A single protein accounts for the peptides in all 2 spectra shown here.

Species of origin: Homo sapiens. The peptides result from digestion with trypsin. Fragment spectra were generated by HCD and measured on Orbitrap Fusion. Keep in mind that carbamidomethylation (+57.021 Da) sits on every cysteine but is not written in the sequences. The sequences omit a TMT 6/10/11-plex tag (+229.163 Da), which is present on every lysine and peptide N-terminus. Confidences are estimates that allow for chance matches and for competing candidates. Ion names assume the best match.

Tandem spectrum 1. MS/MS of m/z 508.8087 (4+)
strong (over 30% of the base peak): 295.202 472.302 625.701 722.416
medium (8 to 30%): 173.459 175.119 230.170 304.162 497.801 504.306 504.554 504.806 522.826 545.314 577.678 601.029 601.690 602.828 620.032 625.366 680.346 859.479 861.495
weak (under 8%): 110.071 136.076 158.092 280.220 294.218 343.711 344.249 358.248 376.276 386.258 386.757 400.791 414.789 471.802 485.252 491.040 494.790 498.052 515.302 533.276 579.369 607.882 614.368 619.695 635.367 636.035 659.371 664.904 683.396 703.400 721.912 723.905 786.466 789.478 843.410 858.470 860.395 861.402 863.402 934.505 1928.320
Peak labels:
158.09,y1-NH3
175.12,y1
230.17,intact tag
294.22,b1^2+
295.20,y3^2+
343.71,y4-H2O^2+
358.25,b2^2+
414.79,b3^2+
472.30,b4^2+
494.79,y7^2+
504.31,precursor-H2O^4+
504.55,precursor-NH3^4+
504.81,precursor-NH3^4+ M+1
522.83,b5^2+
545.31,y8^2+
579.37,b6^2+
601.03,b10^3+
602.83,y9^2+
607.88,b7^2+
620.03,b11^3+
659.37,y10^2+
664.90,b8^2+
722.42,b9^2+
858.47,y6-NH3
Matches: {"KQLDTLGNDKGR": "99%"}

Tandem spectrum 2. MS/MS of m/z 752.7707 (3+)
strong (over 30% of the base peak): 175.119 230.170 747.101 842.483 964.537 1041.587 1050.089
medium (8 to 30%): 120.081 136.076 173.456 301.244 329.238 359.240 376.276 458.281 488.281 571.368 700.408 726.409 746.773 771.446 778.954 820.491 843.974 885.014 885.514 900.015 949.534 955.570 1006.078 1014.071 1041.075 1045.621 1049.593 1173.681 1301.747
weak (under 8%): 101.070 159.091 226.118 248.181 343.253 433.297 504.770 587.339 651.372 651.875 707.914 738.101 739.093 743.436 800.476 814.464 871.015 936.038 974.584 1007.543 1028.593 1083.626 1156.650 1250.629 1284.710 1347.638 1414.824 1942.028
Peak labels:
101.07,imm(Q)
175.12,y1
230.17,intact tag
301.24,a1
329.24,b1
359.24,y3
458.28,b2
488.28,y4
571.37,b3
587.34,y8^2+
651.37,y9^2+
651.88,y9^2+ M+1
700.41,b4
707.91,y10^2+
743.44,y11^2+
746.77,precursor-H2O^3+
747.10,precursor-NH3^3+
771.45,b5
778.95,y12^2+
820.49,b11^2+
842.48,b6
885.01,b12^2+
885.51,b12^2+ M+1
900.02,y14^2+
949.53,b13^2+
955.57,b7
964.54,y15^2+
974.58,y6
1006.08,b14^2+
1028.59,y7-NH3
1041.59,b15^2+
1045.62,y7
1083.63,b8
1156.65,y8-NH3
1173.68,y8
1284.71,y9-NH3
1301.75,y9
1414.82,y10
Matches: {"VELEAALQQAKEELAR": "99%"}

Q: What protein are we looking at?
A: Keratin, type II cytoskeletal 4 (KRT4, P19013).

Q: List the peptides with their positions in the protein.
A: KQLDTLGNDKGR (197-208), VELEAALQQAKEELAR (402-417).

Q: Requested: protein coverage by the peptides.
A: covered=28; length=520 residues; coverage=5%